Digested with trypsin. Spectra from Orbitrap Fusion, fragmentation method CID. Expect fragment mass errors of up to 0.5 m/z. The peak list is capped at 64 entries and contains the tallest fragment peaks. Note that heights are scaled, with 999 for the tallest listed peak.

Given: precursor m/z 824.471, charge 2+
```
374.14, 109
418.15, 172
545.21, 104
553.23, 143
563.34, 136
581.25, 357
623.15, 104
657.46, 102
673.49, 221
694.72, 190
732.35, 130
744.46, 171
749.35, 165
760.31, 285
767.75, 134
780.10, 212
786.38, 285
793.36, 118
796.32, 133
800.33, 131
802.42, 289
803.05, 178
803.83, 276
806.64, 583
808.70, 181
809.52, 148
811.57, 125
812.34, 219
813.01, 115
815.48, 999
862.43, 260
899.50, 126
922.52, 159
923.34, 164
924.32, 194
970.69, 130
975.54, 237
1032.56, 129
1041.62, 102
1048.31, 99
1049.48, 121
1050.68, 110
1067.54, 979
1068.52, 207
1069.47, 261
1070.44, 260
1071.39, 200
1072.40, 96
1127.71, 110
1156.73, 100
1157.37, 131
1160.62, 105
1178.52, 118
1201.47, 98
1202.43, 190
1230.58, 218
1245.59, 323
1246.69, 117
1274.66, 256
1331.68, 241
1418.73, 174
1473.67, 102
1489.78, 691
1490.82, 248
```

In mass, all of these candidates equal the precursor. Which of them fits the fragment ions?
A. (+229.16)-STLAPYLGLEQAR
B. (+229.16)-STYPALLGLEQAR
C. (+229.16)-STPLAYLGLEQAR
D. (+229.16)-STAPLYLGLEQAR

Best fit: B
Match counts for b and y ions: 11 for A, 16 for B, 11 for C and 11 for D.

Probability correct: 0.99
What each peak is:
- y3, 374.14
- y7, 786.38
- y8, 899.50
- y10, 1067.54
- y11, 1230.58
- y12, 1331.68
- b2, 418.15
- b3, 581.25
- b5, 749.35
- b6, 862.43
- b7, 975.54
- b8, 1032.56
- b10, 1274.66
- b12, 1473.67
- b3-H2O, 563.34
- a3, 553.23
- prec-H2O 2+, 815.48
- y10 isotope, 1068.52